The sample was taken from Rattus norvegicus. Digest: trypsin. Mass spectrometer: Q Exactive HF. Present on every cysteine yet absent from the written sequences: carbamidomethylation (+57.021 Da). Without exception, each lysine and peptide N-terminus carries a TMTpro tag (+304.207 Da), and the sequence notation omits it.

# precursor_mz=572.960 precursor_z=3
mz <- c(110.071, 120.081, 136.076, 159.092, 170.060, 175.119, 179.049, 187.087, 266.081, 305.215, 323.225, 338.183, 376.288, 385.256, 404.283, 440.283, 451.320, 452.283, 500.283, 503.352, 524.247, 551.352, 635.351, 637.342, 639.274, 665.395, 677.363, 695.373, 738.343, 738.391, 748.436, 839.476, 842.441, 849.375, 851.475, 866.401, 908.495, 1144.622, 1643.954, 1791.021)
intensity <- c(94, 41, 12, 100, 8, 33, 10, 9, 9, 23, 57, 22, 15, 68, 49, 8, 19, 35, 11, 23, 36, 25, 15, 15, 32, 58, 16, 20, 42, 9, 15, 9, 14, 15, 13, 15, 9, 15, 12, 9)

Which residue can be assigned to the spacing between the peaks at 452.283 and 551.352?
Observed 99.069, residue mass 99.068, matched to valine (V).

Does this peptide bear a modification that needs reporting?
Negative.

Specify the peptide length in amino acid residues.
The peptide is 11 residues long.

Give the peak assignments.
175.12 y1 +R, 338.18 y2 +Y, 524.25 y4 +GE, 639.27 y5 +D, 738.34 y6 +V, 866.40 y7 +Q, 452.28 b1 +F, 551.35 b2 +V, 665.40 b3 +N, 851.48 b4 +W, 849.38 y7-NH3, 120.08 immonium F, 136.08 immonium Y, 159.09 immonium W, 305.22 whole tag

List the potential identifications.
FVNWQVDGEYR
ID confidence: very strong, 99%
Other contenders: none in contention

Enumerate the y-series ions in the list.
y1, y2, y4, y5, y6 and y7.

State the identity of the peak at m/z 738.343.
The ion observed at m/z 738.343 is y6. It represents the last 6 residues (VDGEYR), charge 1+.

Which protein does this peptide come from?
Mitochondrial import receptor subunit TOM40 homolog (Tomm40, Q75Q40), residues 185 to 195.